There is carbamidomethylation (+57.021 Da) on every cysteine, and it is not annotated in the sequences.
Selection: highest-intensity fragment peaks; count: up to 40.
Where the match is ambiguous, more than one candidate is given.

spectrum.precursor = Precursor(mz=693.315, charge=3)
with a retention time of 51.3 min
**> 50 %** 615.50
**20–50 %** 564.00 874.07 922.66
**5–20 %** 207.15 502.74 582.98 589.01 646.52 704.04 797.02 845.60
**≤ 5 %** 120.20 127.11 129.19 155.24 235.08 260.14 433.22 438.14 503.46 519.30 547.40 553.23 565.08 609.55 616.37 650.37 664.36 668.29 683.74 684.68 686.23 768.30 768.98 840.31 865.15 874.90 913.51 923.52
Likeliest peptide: SFPGPGEDDGDLGGFNQGRR
Conf.: probable
Mods: none
Chemical formula: C87H128N28O32
Calculated monoisotopic mass: 2076.9249 Da
Intensity explained: 82%
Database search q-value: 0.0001
Precursor neutral mass: 2076.923 Da
Residues whose order the peaks leave open: S1-F2, G6-E7, G10-D11, L12-R20
Annotation: 615.50: y18(3+), 564.00: y16(3+), 874.07: y17(2+), 922.66: y18(2+), 845.60: y16(2+), 207.15: a2, 797.02: y15(2+), 502.74: y9(2+), 589.01: y11(2+), 582.98: y17(3+), 646.52: y12(2+), 704.04: y13(2+)

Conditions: Sampled organism(s): Methylorubrum extorquens PA1. The study examines how rare-earth elements such as La3+ regulate methanol dehydrogenases and other proteins in the phyllosphere bacterium Methylobacterium extorquens PA1. Proteomes of bacteria recovered from Arabidopsis thaliana leaves (in planta) were compared with those of bacteria grown on plates, and La3+-regulated proteins were identified in defined media. Digestion protease: trypsin. Fragmentation by HCD; spectra measured on Orbitrap Fusion. Low-resolution MS/MS; allow 0.5 m/z on fragment masses.